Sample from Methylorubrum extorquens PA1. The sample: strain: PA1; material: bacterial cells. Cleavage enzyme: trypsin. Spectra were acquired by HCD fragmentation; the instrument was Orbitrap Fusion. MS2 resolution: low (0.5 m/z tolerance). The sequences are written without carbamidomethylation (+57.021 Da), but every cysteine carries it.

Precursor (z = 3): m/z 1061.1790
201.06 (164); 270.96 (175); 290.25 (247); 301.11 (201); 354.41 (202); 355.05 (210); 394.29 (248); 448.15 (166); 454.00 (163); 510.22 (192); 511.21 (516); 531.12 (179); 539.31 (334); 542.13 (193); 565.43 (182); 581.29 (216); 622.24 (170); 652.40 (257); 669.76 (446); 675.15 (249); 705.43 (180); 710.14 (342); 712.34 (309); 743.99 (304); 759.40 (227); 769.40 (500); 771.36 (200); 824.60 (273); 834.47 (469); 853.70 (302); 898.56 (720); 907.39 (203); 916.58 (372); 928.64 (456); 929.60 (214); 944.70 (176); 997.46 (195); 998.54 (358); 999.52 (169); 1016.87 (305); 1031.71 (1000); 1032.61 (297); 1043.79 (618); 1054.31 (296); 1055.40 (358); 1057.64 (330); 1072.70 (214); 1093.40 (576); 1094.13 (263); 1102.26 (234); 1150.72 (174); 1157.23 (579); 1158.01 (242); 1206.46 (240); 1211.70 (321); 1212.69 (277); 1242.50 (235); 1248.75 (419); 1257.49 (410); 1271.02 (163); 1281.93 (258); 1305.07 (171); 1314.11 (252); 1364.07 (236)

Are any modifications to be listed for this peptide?
Yep: oxidation on M25.

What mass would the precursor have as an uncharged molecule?
3180.515 Da [(m/z − 1.00728) × 3].

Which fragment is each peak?
y2 +DR 290.25
y4 +QF 565.43
y5 +M[Oxidation] 712.34
y6 +G 769.40
y7 +E 898.56
y8 +V 997.46
y10 +DV 1211.70
y16++ 928.64
y20++ 1157.23
y22++ +TV 1257.49
y23++ +I 1314.11
b10 998.54
b20++ 1043.79
b21++ +V 1093.40
b6-NH3 539.31
b7-NH3 652.40
b14-H2O++ 705.43
parent-H2O+++ 1055.40
b10 iso1 999.52
y10 iso1 1212.69

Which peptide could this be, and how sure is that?
VGNEGVITVEEAKTAETELDVVEGM[Oxidation]QFDR, 99%

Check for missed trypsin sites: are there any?
1 missed, following K13.